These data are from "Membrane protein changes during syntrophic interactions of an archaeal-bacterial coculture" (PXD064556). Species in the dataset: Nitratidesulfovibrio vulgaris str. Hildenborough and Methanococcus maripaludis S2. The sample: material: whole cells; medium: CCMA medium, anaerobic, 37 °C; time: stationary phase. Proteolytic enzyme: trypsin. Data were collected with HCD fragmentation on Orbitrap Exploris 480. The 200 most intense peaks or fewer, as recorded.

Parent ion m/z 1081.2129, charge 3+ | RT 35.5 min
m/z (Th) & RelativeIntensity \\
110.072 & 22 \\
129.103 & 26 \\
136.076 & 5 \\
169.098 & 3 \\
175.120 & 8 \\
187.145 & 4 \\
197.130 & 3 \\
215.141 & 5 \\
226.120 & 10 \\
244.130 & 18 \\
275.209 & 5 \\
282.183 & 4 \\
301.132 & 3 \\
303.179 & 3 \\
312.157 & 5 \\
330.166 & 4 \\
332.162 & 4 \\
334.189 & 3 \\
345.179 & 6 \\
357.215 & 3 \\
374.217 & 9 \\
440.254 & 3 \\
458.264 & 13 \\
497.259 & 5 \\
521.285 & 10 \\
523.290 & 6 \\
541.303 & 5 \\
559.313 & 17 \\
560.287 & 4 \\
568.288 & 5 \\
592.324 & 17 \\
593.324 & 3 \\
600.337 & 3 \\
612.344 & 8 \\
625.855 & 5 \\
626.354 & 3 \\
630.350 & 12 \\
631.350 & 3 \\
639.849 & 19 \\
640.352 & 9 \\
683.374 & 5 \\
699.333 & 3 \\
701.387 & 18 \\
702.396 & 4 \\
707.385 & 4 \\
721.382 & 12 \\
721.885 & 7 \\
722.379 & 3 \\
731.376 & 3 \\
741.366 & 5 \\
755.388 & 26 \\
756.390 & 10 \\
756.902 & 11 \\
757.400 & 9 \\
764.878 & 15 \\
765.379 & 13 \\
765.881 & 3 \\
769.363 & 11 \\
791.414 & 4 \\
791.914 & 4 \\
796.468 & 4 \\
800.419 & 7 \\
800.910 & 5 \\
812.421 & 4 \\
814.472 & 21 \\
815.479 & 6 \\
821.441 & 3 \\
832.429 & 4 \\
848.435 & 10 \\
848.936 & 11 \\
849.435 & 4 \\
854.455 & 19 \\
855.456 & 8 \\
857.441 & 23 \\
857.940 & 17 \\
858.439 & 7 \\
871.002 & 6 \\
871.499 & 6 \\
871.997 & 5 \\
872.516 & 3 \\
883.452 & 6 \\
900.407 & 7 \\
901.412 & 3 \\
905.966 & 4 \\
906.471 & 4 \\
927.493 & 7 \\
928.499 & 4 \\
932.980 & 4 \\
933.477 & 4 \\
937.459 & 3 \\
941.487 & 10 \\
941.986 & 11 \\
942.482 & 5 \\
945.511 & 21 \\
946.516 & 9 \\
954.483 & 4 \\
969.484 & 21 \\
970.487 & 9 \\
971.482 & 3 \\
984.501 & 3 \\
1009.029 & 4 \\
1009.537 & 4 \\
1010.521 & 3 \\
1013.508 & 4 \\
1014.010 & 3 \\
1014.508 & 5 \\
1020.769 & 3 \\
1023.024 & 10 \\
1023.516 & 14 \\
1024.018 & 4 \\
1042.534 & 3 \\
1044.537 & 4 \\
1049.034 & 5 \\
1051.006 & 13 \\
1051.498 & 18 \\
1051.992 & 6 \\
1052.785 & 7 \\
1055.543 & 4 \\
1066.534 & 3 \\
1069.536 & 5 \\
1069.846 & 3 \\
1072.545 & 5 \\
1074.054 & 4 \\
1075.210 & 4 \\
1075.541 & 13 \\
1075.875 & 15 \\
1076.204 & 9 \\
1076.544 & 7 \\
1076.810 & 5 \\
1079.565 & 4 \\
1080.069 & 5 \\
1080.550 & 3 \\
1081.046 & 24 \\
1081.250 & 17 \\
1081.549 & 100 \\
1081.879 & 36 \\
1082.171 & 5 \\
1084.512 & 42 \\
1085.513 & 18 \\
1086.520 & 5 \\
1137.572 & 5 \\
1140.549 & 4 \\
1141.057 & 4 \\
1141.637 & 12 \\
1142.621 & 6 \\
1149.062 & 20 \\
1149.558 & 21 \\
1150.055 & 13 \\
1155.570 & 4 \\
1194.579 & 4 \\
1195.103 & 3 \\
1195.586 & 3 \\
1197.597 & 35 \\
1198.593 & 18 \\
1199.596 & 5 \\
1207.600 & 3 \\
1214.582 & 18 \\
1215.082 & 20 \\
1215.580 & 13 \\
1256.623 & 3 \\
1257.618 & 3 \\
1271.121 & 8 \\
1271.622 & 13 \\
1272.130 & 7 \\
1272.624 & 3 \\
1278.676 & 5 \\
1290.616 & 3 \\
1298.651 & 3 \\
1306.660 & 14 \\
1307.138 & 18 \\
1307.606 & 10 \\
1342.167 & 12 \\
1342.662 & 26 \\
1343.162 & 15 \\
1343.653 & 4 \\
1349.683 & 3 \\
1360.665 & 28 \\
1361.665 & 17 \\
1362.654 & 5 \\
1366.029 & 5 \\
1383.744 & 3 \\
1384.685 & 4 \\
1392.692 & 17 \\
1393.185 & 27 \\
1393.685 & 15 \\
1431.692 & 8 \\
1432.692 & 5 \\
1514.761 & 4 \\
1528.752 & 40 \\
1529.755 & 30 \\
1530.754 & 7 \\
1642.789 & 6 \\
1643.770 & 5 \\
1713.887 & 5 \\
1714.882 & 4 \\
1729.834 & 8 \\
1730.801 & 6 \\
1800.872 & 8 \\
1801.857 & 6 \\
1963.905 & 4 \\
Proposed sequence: LTDKTAAIMPVHYASNPAYLDDVYAFAQR - near certain, 99%
Chemical formula: C147H221N37O44S
Theoretical neutral mass: 3240.5914 Da
Precursor error: +7.9 ppm
Cleavages seen: 26 of 28
From protein: Aminotransferase, DegT/DnrJ/EryC1/StrS family (DVU_0075, Q72FY8)
Residues whose order the peaks leave open: L1-T2, P10-V11
Identified fragments:
110.072  imm. H
136.076  imm. Y
169.098  internal-PA
175.120  y1
187.145  a2
197.130  b2-H2O
215.141  b2
244.130  internal-DK
301.132  internal-HY
303.179  y2
312.157  b3-H2O
330.166  b3
332.162  internal-PAY
334.189  internal-PVH
345.179  internal-TDK
357.215  internal-TAAI
374.217  y3
440.254  b4-H2O
458.264  b4
521.285  y4
541.303  b5-H2O
559.313  b5
568.288  internal-PVHYA
592.324  y5
593.324  y5 isotope
612.344  b6-H2O
630.350  b6
631.350  b6 isotope
639.849  b12++
640.352  b12++ isotope
683.374  b7-H2O
701.387  b7
702.396  b7 isotope
721.382  b13++
721.885  b13++ isotope
755.388  y6
756.390  y6 isotope
756.902  b14++
757.400  b14++ isotope
764.878  y13++
765.379  y13++ isotope
765.881  y13++ 2nd isotope
791.414  b15-H2O++
791.914  b15-H2O++ isotope
796.468  b8-H2O
800.419  b15++
814.472  b8
815.479  b8 isotope
848.435  b16-H2O++
848.936  b16-H2O++ isotope
849.435  b16-H2O++ 2nd isotope
854.455  y7
855.456  y7 isotope
857.441  b16++
857.940  b16++ isotope
858.439  b16++ 2nd isotope
905.966  b17++
906.471  b17++ isotope
927.493  b9-H2O
928.499  b9-H2O isotope
932.980  b18-NH3++
933.477  b18-NH3++ isotope
941.487  b18++
941.986  b18++ isotope
942.482  b18++ 2nd isotope
945.511  b9
946.516  b9 isotope
969.484  y8
970.487  y8 isotope
971.482  y8 2nd isotope
1014.508  b19-NH3++
1023.024  b19++
1051.006  y18++
1075.210  p-H2O+++
1075.541  p-NH3+++
1075.875  p-NH3+++ isotope
1076.204  p-NH3+++ 2nd isotope
1076.544  p-NH3+++ 3rd isotope
1079.565  b20++
1080.069  b20++ isotope
1084.512  y9
1085.513  y9 isotope
1086.520  y9 2nd isotope
1140.549  y20-NH3++
1141.057  y20-NH3++ isotope
1141.637  b11
1149.062  y20++
1149.558  y20++ isotope
1150.055  y20++ 2nd isotope
1194.579  b22++
1197.597  y10
1198.593  y10 isotope
1199.596  y10 2nd isotope
1214.582  y21++
1215.082  y21++ isotope
1215.580  y21++ 2nd isotope
1271.121  y22++
1271.622  y22++ isotope
1272.130  y22++ 2nd isotope
1272.624  y22++ 3rd isotope
1342.167  y24++
1342.662  y11-H2O
1360.665  y11
1361.665  y11 isotope
1392.692  y25++
1393.185  y25++ isotope
1393.685  y25++ 2nd isotope
1431.692  y12
1432.692  y12 isotope
1528.752  y13
1529.755  y13 isotope
1530.754  y13 2nd isotope
1642.789  y14
1713.887  b16
1714.882  b16 isotope
1729.834  y15
1800.872  y16